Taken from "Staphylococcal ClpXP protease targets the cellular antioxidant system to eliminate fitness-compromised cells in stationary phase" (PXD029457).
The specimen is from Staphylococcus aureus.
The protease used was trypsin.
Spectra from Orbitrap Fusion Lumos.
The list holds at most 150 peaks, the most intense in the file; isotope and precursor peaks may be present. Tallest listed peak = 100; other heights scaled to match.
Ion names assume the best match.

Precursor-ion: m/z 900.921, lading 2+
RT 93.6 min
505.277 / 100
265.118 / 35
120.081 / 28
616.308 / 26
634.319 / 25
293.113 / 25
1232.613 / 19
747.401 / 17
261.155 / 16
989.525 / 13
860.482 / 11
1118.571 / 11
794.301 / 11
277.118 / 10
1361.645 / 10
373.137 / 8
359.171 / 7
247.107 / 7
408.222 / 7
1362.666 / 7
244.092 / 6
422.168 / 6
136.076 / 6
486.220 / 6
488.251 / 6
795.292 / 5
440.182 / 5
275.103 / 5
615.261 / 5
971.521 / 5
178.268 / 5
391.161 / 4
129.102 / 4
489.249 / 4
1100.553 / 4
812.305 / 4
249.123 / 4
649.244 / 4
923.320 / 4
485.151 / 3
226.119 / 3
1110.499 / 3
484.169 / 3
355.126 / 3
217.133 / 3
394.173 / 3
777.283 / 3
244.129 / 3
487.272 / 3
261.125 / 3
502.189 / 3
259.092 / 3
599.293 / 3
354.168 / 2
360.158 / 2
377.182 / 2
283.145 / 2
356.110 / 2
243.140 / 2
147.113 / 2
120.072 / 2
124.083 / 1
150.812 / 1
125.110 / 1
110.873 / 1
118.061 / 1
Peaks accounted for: y1 = 147.113; y2 = 261.155; y3 = 408.222; y4 = 505.277; y5 = 634.319; y6 = 747.401; y7 = 860.482; y8 = 989.525; y9 = 1118.571; y10 = 1232.613; y11 = 1361.645; b2 = 293.113; b3 = 440.182; b6 = 812.305; y1-H2O = 129.102; y2-NH3 = 244.129; y4-NH3 = 488.251; y5-H2O = 616.308; y8-H2O = 971.521; y9-H2O = 1100.553; b2-H2O = 275.103; b3-H2O = 422.168; b6-H2O = 794.301; a2 = 265.118; EN internal = 244.092; FE-CO internal = 249.123; EE internal = 259.092; FE internal = 277.118; ENE-H2O internal = 355.126; PFN internal = 359.171; ENE internal = 373.137; FEN internal = 391.161; NEEL internal = 486.220; imm. F = 120.081; imm. Y = 136.076
Proposed sequence: EYFENEELIEPFNK (99%)
Modifications: none; Formula: C83H117N17O28; Explained intensity: 83%; Backbone bonds with an ion: 12 of 13; Measured neutral mass: 1799.827 Da